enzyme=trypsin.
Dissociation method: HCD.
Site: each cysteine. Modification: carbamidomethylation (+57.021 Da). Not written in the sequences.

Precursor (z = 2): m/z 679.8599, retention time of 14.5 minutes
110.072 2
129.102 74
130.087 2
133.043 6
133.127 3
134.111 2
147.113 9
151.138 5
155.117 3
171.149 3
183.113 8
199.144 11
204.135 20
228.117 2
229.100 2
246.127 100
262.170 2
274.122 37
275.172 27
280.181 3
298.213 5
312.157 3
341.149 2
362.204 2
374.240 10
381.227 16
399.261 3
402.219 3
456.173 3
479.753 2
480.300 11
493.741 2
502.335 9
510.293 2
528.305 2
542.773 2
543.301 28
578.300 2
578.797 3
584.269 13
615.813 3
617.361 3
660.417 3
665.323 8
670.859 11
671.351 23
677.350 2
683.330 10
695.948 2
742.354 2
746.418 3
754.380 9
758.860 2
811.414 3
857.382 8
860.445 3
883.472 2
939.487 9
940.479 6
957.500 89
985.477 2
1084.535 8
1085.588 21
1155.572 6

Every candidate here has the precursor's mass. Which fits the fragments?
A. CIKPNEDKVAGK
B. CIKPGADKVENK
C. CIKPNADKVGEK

Choose A, CIKPNEDKVAGK.

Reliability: firm
Marked peaks:
- y(1)-H2O, 129.102
- y(1)-NH3, 130.087
- a(1), 133.043
- y(1), 147.113
- y(2), 204.135
- a(2), 246.127
- b(2), 274.122
- y(3), 275.172
- y(4), 374.240
- b(3), 402.219
- internal-PNED, 456.173
- y(5), 502.335
- b(9)++, 542.773
- y(10)++, 543.301
- b(10)++, 578.300
- b(10)++ 13C, 578.797
- internal-PNEDK, 584.269
- y(6), 617.361
- prec-H2O++, 670.859
- prec-NH3++, 671.351
- b(6), 742.354
- b(7), 857.382
- y(8), 860.445
- y(9)-H2O, 939.487
- y(9)-NH3, 940.479
- y(9), 957.500
- b(8), 985.477
- b(9), 1084.535
- y(10), 1085.588
- b(10), 1155.572